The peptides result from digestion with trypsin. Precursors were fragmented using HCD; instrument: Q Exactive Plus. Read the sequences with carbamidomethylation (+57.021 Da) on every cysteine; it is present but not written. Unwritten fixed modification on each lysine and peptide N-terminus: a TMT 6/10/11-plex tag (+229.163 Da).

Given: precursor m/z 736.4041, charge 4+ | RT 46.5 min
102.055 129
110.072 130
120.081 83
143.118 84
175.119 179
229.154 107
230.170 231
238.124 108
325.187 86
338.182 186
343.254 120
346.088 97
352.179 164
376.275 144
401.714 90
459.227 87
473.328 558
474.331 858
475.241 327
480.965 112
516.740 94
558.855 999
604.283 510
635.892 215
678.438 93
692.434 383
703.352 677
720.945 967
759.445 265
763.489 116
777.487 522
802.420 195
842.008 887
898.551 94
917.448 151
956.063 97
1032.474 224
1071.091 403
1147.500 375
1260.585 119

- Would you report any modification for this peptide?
  No, nothing to report.

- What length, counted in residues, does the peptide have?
  Residue count: 22.

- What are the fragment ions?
  175.119 y1 | 338.182 y2 | 475.241 y3 | 238.124 y3 2+ | 604.283 y4 | 703.352 y5 | 352.179 y5 2+ | 802.420 y6 | 401.714 y6 2+ | 917.448 y7 | 459.227 y7 2+ | 1032.474 y8 | 516.740 y8 2+ | 1147.500 y9 | 1260.585 y10 | 343.254 b1 | 759.445 b5 | 558.855 b6 2+ | 635.892 b8 2+ | 692.434 b9 2+ | 720.945 b10 2+ | 777.487 b11 2+ | 842.008 b12 2+ | 898.551 b13 2+ | 956.063 b14 2+ | 1071.091 b16 2+ | 325.187 internal PGLG | 346.088 internal DDD | 102.055 imm E | 110.072 imm H | 230.170 whole tag

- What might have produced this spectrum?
  ITLSDKPGLGIEIDDDVVEHYR
Certainty: very high

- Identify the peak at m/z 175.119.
  m/z 175.119 is y1: the last residue (R), charge 1+.

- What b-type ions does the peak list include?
  b1, b5, b6, b8, b9, b10, b11, b12, b13, b14 and b16.

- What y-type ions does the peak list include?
  y1, y2, y3, y4, y5, y6, y7, y8, y9 and y10.

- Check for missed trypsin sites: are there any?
  It has none.